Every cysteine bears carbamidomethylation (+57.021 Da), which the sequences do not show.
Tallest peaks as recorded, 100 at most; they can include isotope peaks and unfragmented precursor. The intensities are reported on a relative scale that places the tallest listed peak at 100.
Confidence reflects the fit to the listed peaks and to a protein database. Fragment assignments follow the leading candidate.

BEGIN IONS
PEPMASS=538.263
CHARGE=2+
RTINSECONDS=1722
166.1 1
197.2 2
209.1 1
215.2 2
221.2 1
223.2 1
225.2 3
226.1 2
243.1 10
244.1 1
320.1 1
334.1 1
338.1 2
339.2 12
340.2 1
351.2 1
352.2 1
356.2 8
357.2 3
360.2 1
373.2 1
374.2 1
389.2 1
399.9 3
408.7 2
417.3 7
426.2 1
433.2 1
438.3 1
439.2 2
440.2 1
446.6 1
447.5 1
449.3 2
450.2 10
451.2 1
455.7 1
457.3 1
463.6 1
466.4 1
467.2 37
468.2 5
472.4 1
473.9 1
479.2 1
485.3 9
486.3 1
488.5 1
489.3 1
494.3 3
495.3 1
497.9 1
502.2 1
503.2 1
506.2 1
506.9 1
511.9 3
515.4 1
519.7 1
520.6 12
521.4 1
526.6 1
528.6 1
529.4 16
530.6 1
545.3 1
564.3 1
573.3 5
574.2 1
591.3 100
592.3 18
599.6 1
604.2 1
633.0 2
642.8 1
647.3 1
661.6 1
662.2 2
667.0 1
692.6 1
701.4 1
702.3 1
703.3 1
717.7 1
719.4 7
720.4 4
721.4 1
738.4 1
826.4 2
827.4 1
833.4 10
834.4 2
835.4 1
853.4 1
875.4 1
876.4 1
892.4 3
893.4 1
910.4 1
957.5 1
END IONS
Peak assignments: [(494.3, "y4"), (591.3, "y5"), (719.4, "y6"), (833.4, "y7"), (417.3, "y7^2+"), (243.1, "b2"), (357.2, "b3"), (485.3, "b4"), (573.3, "y5-H2O"), (225.2, "b2-H2O"), (339.2, "b3-H2O"), (467.2, "b4-H2O"), (892.4, "b8-H2O"), (529.4, "prec-H2O^2+"), (486.3, "b4 isotope"), (495.3, "y4 isotope"), (574.2, "y5-H2O isotope"), (592.3, "y5 isotope"), (834.4, "y7 isotope")]
Ranked matches:
1) ELNQPRDGF, very strong
Share of listed intensity explained: 68% | Backbone bonds with an ion: 4 of 8 | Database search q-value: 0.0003

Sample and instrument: The sample was prepared from Homo sapiens. Conditions of this sample: method: Orbitrap Fusion Lumos, chymotrypsin digest, CID. Digested with chymotrypsin. Frag. method: CID. The fragment scans are low resolution (about ±0.5 m/z).